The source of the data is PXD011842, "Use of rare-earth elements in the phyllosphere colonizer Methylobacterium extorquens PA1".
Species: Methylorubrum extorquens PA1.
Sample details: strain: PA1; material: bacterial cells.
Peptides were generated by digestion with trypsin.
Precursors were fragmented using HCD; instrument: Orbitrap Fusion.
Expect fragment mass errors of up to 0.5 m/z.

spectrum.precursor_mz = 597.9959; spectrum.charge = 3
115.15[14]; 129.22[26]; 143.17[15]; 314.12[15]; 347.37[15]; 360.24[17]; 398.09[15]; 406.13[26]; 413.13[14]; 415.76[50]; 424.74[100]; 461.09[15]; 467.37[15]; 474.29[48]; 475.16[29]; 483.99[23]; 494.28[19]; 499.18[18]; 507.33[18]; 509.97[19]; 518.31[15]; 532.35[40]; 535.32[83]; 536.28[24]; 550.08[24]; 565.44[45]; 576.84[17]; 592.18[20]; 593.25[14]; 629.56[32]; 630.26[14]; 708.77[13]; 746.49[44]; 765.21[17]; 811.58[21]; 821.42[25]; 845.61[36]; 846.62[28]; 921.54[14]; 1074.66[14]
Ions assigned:
| m/z | ion |
|---|---|
| 347.37 | y3+ |
| 532.35 | y5+ |
| 746.49 | y7+ |
| 845.61 | y8+ |
| 629.56 | y12++ |
| 535.32 | b4+ |
| 360.24 | b6++ |
| 424.74 | b7++ |
| 474.29 | b8++ |
| 129.22 | y1-H2O+ |
| 518.31 | b4-NH3+ |
| 565.44 | b10-H2O++ |
| 507.33 | a4+ |
| 592.18 | precursor-H2O+++ |
| 536.28 | b4+ M+1 |
Peptide call: (fo)-RVNHPSEVVTIGQTVK (leaning, 80%)